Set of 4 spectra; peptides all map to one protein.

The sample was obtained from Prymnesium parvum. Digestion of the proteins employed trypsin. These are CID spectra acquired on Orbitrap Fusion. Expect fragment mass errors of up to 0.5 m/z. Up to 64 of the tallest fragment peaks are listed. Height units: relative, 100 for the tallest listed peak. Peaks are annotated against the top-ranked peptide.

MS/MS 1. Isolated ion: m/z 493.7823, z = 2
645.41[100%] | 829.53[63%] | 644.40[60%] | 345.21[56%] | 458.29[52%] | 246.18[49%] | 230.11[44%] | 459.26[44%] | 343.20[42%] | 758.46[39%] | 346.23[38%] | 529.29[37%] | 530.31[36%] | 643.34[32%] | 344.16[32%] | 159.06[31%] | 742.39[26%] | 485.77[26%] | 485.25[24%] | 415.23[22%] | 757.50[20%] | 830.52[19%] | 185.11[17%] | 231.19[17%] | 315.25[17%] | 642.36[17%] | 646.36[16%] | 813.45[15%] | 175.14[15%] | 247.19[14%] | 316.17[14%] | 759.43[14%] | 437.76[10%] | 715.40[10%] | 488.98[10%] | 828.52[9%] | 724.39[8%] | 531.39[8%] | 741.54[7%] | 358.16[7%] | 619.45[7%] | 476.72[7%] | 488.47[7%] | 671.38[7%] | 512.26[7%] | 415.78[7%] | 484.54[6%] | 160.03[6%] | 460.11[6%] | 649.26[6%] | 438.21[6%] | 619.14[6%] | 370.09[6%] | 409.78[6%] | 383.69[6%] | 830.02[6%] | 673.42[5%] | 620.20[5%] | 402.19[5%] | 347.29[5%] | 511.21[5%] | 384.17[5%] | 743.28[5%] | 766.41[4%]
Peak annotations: y1 +R (175.14) | y2 +A (246.18) | y3 +V (345.21) | y4 +I (458.29) | y6 +DA (644.40) | y7 +L (757.50) | y8 +A (828.52) | y8^2+ (415.23) | b2 +SA (159.06) | b3 +A (230.11) | b4 +L (343.20) | b7 +DAI (642.36) | b8 +V (741.54) | b6-H2O (511.21) | a4 (315.25) | y5 or b6 (529.29)
Best match: SAALDAIVAR (confidence 0.99)

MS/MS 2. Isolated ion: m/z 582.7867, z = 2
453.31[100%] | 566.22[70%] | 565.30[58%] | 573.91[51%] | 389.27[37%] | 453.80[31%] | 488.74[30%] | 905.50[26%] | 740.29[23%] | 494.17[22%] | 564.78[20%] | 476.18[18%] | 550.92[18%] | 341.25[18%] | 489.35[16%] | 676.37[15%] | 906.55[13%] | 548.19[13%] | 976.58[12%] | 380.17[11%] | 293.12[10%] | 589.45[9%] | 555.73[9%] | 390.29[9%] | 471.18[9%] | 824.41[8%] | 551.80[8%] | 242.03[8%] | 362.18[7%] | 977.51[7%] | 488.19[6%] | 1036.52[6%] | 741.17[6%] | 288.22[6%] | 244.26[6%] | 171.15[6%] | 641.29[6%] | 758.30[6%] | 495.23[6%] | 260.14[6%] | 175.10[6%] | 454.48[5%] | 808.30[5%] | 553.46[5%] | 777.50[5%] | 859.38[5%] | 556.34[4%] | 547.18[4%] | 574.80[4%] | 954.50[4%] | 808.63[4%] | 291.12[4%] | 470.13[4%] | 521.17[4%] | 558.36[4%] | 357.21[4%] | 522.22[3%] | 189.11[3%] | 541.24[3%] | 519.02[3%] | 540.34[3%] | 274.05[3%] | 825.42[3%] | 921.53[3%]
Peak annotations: y1 +R (175.10) | y2 +I (288.22) | y3 +T (389.27) | y4 +V (488.19) | y5 +T (589.45) | y6 +S (676.37) | y7 +T (777.50) | y8^2+ +E (453.80) | b4 (489.35) | b4-H2O (471.18) | b5-H2O (558.36) | b7-H2O (758.30) | b8-H2O (859.38) | a5 (548.19) | parent-H2O^2+ (573.91) | y3 iso1 (390.29)
Best match: EEETSTVTIR (confidence 0.99)

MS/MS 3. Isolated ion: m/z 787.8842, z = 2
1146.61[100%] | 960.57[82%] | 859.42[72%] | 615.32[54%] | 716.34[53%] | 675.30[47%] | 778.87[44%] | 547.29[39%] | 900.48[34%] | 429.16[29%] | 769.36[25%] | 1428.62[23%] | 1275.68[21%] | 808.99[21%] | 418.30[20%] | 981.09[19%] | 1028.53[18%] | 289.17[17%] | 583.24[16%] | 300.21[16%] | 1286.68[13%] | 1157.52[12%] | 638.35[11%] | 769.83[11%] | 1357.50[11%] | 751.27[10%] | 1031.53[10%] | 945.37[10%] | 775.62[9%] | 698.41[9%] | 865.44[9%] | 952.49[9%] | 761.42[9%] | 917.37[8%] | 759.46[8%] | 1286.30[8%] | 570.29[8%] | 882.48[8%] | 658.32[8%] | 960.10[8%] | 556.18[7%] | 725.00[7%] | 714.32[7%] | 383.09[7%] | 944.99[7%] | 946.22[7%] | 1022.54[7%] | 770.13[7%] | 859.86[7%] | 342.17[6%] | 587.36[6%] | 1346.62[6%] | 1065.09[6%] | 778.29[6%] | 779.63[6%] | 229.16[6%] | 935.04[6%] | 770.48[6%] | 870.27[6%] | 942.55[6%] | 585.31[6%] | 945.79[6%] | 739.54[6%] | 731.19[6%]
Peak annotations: y3 +AAK (289.17) | y4 +E (418.30) | y5 +E (547.29) | y6 +Q (675.30) | y8 +AL (859.42) | y9 +T (960.57) | y10 +W (1146.61) | y11 +E (1275.68) | y11^2+ (638.35) | y12 +A (1346.62) | b2 +DL (229.16) | b3 +A (300.21) | b4 +E (429.16) | b5 +W (615.32) | b6 +T (716.34) | b8 +AL (900.48) | b9 +Q (1028.53) | b10 +E (1157.52) | b11 +E (1286.68) | b13 +AA (1428.62) | y6-NH3 (658.32) | y9-H2O (942.55) | b6-H2O (698.41) | b7-H2O (769.36) | b8-H2O (882.48) | a5 (587.36) | parent-H2O^2+ (778.87)
Best match: DLAEWTALQEEAAK (confidence 0.99)

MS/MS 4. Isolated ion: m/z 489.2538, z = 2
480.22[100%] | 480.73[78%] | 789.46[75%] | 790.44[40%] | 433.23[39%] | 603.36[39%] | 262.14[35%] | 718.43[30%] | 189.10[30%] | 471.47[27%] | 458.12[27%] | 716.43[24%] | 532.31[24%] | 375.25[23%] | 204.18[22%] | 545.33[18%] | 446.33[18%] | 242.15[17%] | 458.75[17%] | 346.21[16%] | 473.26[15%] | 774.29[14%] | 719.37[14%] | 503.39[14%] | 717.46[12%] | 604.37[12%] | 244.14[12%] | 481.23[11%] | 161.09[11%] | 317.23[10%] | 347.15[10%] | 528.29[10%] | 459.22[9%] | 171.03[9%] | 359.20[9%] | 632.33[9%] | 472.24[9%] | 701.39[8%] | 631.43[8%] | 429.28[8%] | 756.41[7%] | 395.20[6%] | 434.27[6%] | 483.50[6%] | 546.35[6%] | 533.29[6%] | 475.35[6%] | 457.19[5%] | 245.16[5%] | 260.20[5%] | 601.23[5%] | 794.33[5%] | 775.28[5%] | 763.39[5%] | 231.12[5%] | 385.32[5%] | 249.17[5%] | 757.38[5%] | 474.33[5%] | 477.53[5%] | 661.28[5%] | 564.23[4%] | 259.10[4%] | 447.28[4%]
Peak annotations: y2 +GK (204.18) | y3 +L (317.23) | y4 +W (503.39) | y5 +Q (631.43) | y6 +S (718.43) | y7 +A (789.46) | b2 +TS (189.10) | b3 +A (260.20) | b5 +SQ (475.35) | b6 +W (661.28) | b7 +L (774.29) | y6-NH3 (701.39) | b2-H2O (171.03) | b3-H2O (242.15) | b5-H2O (457.19) | b7-H2O (756.41) | a2 (161.09) | parent-H2O^2+ (480.22) | y6 iso1 (719.37) | b7 iso1 (775.28) | y7 iso1 (790.44)
Best match: TSASQWLGK (confidence 0.99)

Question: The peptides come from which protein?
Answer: Probable threonine--tRNA ligase, cytoplasmic (AB1Y20_004623, A0AB34IZL9).

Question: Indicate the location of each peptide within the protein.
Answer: SAALDAIVAR (71-80), TSASQWLGK (318-326), DLAEWTALQEEAAK (345-358), EEETSTVTIR (725-734).

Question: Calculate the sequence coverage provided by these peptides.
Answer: A total of 43 of 762 residues (6%).